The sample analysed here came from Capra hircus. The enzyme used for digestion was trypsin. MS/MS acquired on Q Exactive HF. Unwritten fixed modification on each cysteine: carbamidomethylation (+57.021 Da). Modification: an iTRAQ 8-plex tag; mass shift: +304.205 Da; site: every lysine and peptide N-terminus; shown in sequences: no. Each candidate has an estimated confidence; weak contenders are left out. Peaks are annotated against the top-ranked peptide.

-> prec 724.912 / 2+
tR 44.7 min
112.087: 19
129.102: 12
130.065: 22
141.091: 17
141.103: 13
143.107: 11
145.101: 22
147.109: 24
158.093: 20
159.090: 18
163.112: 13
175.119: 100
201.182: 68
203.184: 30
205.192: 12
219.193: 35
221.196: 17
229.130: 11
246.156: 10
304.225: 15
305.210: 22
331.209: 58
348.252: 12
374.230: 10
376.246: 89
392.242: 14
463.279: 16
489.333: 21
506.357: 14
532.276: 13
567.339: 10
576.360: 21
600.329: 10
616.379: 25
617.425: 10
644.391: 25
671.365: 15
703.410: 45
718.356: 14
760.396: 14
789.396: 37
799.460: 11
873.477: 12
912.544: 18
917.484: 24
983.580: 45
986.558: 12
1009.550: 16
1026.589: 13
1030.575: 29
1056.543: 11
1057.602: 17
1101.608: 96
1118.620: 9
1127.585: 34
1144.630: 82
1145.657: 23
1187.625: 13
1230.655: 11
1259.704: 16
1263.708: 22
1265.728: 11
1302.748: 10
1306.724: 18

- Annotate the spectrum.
  y1 +R	175.119
y3 +VG	331.209
y7	760.396
y8 +I	873.477
y9 +L	986.558
y10 +A	1057.602
b1 +S	392.242
b2 +A	463.279
b3 +L	576.360
b8	1118.620
y1-NH3	158.093
b8-NH3	1101.608
imm. R-NH3	112.087
tag ion	305.210

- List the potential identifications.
  1) SALISNLDVGR	90%

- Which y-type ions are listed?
  y1, y3, y7, y8, y9 and y10.

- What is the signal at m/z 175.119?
  Ion y1 is the peak at m/z 175.119: the last residue (R), charge 1+.

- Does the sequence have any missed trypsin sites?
  The peptide contains none.